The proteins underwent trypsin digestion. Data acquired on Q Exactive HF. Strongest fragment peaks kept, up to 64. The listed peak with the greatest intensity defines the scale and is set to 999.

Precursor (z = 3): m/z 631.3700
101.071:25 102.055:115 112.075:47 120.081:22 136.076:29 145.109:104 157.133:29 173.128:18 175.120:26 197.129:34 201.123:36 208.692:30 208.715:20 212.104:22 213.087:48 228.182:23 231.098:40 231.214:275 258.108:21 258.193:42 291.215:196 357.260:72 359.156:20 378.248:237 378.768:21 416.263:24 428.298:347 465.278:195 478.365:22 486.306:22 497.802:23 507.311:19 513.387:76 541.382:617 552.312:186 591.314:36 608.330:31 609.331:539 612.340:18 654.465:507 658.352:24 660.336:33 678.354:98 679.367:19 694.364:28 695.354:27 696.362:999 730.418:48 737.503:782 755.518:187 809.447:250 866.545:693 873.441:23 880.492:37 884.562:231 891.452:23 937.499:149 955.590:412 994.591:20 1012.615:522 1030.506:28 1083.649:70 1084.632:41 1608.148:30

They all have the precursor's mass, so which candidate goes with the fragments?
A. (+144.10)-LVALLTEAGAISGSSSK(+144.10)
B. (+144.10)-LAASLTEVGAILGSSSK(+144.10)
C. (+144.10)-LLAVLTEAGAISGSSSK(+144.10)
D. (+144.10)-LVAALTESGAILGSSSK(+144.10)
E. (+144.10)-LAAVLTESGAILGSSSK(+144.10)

Option A. The b and y ion matches total 19 for A, 6 for B, 17 for C, 8 for D and 6 for E.

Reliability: 99%
Annotation:
291.215: y1
378.248: y2
465.278: y3
552.312: y4
609.331: y5
696.362: y6
809.447: y7
880.492: y8
937.499: y9
258.193: b1
357.260: b2
428.298: b3
541.382: b4
654.465: b5
755.518: b6
884.562: b7
955.590: b8
1012.615: b9
1083.649: b10
591.314: y5-H2O
678.354: y6-H2O
737.503: b6-H2O
866.545: b7-H2O
994.591: b9-H2O
513.387: a4
173.128: internal IS-CO
201.123: internal IS
213.087: internal TE-H2O
231.098: internal TE
258.108: internal EAG
359.156: internal TEAG
102.055: immonium E
145.109: tag ion